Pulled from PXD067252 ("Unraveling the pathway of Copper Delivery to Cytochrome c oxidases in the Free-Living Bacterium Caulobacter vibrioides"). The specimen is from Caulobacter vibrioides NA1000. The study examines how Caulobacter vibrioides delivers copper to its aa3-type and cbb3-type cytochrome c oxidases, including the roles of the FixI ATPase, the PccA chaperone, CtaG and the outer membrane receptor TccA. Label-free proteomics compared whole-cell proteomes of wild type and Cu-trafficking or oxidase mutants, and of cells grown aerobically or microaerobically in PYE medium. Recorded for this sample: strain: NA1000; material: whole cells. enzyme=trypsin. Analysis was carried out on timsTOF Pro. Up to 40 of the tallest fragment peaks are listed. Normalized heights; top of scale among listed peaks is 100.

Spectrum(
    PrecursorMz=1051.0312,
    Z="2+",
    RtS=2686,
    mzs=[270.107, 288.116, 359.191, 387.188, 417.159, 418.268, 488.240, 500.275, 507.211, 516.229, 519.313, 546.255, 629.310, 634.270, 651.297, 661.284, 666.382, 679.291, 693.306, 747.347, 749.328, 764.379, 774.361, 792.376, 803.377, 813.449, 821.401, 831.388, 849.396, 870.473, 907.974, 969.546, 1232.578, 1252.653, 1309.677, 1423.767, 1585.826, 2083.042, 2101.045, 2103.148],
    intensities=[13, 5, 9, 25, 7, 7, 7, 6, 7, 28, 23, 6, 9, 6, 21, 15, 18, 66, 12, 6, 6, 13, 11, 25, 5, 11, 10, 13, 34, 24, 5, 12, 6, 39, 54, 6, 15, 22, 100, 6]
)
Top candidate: ATDVEYLGPGEVGFFTASIK
Est. probability: 0.99
Lower-ranked matches: n/a
Mods: none; Formula: C97H145N21O31; Calculated mass: 2100.0415 Da; Mass error: +3.0 ppm; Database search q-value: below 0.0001; Protein: Elongation factor 4 (lepA, B8H2Z7); Protein positions: 249-268; Protein's organism: Caulobacter vibrioides; Measured neutral mass: 2100.048 Da; Residues whose order the peaks leave open: A1-D3, P9-E11, A17-K20
Marked peaks:
418.268	y4
519.313	y5 +T
666.382	y6 +F
813.449	y7 +F
870.473	y8 +G
969.546	y9 +V
1252.653	y12 +PGE
1309.677	y13 +G
1585.826	y15 +YL
288.116	b3 +ATD
387.188	b4 +V
516.229	b5 +E
679.291	b6 +Y
792.376	b7 +L
849.396	b8 +G
270.107	b3-H2O
661.284	b6-H2O
774.361	b7-H2O
831.388	b8-H2O
359.191	a4
651.297	a6
764.379	a7
821.401	a8
2101.045	precursor
507.211	int DVEY